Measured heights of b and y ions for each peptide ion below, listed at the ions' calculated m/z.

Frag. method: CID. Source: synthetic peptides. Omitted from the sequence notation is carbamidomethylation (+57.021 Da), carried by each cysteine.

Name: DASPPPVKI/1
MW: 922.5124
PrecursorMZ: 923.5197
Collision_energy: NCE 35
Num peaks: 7
456.318 4 y4
553.371 20 y5
650.424 100 y6
664.330 3 b7
737.456 9 y7
792.425 2 b8
808.493 11 y8

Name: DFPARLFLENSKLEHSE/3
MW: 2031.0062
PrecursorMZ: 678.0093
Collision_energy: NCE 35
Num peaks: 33
235.092 23 y2
263.103 5 b2
372.151 5 y3
415.206 3 y7++
472.228 9 y8++
480.769 2 b8++
501.194 3 y4
536.749 3 y9++
545.290 3 b9++
587.294 3 b5
593.291 3 y10++
602.311 2 b10++
614.278 12 y5
645.828 3 b11++
666.825 23 y11++
700.378 3 b6
709.875 3 b12++
742.373 5 y6
766.417 5 b13++
801.418 3 y13++
829.405 6 y7
830.938 11 b14++
836.936 3 y14++
847.446 6 b7
885.463 100 y15++
899.468 44 b15++
942.984 3 b16++
943.448 8 y8
960.530 5 b8
1072.491 3 y9
1089.573 9 b9
1203.616 2 b10
1290.648 3 b11

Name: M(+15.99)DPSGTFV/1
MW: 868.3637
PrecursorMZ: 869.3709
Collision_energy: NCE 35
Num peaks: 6
447.154 5 b4
504.176 5 b5
605.224 51 b6
607.309 70 y6
722.336 2 y7
752.292 100 b7

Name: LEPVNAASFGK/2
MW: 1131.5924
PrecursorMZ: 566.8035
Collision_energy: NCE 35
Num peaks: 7
243.134 19 b2
438.235 1 y4
445.740 100 y9++
510.261 1 y10++
694.352 3 y7
695.372 2 b7
890.473 62 y9

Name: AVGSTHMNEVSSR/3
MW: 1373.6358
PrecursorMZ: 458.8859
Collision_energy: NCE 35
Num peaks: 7
171.113 8 b2
349.183 3 y3
448.251 2 y4
513.737 1 b10++
530.746 1 y9++
574.262 2 y10++
602.772 100 y11++

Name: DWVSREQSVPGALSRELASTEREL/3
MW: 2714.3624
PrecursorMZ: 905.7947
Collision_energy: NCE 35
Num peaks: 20
417.246 25 y3
647.336 8 y5
734.368 25 y6
766.407 17 y14++
773.358 17 b6
805.405 50 y7
814.934 100 y15++
834.926 25 b15++
864.468 25 y16++
918.489 33 y8
955.990 8 b17++
972.013 58 y18++
988.448 17 b8
991.508 25 b18++
1035.024 8 b19++
1036.535 33 y19++
1047.532 25 y9
1085.548 17 b20++
1087.517 58 b9
1150.069 92 b21++

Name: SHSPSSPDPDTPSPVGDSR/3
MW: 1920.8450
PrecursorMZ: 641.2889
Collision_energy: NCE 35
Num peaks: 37
225.098 3 b2
262.151 16 y2
312.130 4 b3
315.664 13 y6++
359.180 2 y7++
377.178 2 y3
398.167 6 b8++
407.706 46 y8++
434.199 8 y4
446.693 2 b9++
458.230 12 y9++
496.215 2 b5
504.207 5 b10++
533.268 5 y5
554.731 100 b11++
564.270 37 y11++
583.247 10 b6
603.257 4 b12++
621.784 3 y12++
630.321 31 y6
670.310 8 y13++
695.299 1 b14++
717.353 8 y7
744.834 6 b15++
773.344 1 b16++
795.327 45 b8
814.405 50 y8
830.858 14 b17++
849.384 8 y17++
874.374 1 b18++
915.453 5 y9
917.914 2 y18++
1007.406 7 b10
1030.480 2 y10
1108.454 27 b11
1127.533 2 y11
1292.539 2 b13

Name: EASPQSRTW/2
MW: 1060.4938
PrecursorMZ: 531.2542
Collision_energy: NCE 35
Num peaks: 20
201.087 4 b2
205.097 22 y1
288.119 6 b3
306.145 16 y2
339.172 1 y5++
378.685 6 b7++
387.698 100 y6++
429.209 6 b8++
431.214 49 y7++
462.246 12 y3
466.733 2 y8++
513.230 89 b5
549.278 27 y4
600.262 1 b6
677.337 4 y5
756.363 4 b7
774.389 27 y6
857.411 12 b8
861.421 13 y7
932.458 2 y8